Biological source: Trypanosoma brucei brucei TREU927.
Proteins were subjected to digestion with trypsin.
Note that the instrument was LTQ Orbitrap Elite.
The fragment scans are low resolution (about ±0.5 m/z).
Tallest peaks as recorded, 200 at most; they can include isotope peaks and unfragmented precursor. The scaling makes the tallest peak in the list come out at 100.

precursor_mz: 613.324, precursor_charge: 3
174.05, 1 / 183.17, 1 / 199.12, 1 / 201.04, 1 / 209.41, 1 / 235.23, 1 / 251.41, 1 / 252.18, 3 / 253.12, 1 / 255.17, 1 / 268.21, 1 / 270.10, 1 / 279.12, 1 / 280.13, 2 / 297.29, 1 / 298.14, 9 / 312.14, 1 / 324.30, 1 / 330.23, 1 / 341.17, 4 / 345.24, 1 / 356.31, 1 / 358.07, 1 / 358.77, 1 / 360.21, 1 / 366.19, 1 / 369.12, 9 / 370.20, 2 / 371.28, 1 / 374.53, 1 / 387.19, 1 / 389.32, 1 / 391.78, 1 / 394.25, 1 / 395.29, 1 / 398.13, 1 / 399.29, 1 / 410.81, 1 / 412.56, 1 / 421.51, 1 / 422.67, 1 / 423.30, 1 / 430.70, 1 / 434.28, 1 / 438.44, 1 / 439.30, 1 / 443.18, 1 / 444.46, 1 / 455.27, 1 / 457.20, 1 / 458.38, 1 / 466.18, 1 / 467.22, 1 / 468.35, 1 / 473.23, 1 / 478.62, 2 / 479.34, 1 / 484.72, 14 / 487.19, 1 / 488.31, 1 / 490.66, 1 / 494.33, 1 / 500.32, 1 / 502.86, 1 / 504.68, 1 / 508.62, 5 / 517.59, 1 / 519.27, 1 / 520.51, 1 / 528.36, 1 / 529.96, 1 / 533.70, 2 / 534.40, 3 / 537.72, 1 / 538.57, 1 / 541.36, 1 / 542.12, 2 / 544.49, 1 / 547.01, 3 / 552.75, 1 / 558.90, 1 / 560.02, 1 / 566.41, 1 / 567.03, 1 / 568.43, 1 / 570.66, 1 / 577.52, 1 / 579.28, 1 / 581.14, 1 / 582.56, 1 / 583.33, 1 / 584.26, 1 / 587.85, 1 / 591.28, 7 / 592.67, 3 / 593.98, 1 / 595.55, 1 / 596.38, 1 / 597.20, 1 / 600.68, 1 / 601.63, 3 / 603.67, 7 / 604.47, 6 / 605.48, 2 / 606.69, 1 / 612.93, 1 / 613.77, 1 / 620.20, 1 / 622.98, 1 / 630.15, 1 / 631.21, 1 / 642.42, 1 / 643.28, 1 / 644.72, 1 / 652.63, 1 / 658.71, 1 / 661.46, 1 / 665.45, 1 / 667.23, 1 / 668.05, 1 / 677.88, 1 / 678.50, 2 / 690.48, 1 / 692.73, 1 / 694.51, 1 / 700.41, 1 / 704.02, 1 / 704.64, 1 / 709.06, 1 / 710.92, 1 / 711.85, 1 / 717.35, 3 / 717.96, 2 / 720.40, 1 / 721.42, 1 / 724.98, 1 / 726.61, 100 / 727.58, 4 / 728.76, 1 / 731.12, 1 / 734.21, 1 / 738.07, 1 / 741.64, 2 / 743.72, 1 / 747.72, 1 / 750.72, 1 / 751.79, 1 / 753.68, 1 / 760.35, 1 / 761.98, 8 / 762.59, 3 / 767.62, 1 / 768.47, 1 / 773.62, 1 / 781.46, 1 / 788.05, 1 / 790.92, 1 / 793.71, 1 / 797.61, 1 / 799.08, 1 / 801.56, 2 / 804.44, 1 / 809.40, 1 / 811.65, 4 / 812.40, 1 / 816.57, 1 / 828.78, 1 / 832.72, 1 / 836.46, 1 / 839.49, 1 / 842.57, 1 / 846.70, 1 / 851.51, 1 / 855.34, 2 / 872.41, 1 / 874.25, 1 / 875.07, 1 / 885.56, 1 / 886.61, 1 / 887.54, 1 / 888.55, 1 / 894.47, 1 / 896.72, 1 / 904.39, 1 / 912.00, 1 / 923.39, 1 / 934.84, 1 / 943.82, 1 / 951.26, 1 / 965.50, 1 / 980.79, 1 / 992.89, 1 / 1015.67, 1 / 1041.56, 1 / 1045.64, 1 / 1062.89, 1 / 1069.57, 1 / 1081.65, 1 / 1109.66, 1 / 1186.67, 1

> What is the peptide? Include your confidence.
#1 ESVAPDFLHTPWGILR: 99%

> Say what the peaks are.
b3-H2O = 298.14, b4-H2O = 369.12, b4-H2O isotope = 370.20, y12+++ = 484.72, y13+++ = 508.62, y9++ = 547.01, y12-H2O++ = 717.35, y12++ = 726.61, y13++ = 761.98, y14++ = 811.65

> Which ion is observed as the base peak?
The ion y12++ accounts for m/z 726.61: the last 12 residues (PDFLHTPWGILR), charge 2+.

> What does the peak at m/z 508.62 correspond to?
m/z 508.62 is y13+++: the last 13 residues (APDFLHTPWGILR), charge 3+.

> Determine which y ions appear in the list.
y9, y12, y13 and y14.

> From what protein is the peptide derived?
Uncharacterized protein (Tb08.28L1.130, Q57YZ6), residues 402 to 417.